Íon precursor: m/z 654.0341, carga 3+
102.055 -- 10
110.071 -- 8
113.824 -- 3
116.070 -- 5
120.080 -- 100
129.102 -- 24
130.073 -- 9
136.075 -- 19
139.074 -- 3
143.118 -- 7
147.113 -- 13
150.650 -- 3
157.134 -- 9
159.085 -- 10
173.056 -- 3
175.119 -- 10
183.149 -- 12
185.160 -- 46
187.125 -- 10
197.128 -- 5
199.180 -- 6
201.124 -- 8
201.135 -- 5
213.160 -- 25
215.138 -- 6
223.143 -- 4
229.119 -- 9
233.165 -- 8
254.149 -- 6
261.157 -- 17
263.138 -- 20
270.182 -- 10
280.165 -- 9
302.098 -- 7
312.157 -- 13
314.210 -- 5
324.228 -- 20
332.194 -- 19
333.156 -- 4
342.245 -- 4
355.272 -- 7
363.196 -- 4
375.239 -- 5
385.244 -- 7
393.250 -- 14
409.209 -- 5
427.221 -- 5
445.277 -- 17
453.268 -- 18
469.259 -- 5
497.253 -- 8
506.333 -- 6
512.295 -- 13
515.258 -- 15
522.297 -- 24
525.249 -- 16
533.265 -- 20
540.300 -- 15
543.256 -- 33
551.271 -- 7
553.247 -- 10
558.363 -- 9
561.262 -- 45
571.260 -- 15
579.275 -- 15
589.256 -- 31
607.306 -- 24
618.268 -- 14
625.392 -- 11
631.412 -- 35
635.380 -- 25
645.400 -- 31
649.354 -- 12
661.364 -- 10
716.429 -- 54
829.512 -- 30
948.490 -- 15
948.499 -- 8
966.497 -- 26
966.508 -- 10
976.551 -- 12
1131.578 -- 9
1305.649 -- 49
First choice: LVGLGGNNGTTFLASILANK (very strong)
Precursor mass error: +0.8 ppm; Share of listed intensity explained: 32%; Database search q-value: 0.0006; Order not fixed by the main ion series: L1-V2, L4-F12
Annotation: 120.080 (imm(F)); 716.429 (y7); 645.400 (y6); 829.512 (y8); 966.497 (b11-H2O); 213.160 (b2); 129.102 (y1-H2O); 332.194 (y3); 445.277 (y4); 261.157 (y2); 147.113 (y1); 270.182 (b3); 1131.578 (b12); 558.363 (y5); 385.244 (LASI internal); 314.210 (SIL internal); 223.143 (y4^2+)

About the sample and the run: enzyme=trypsin.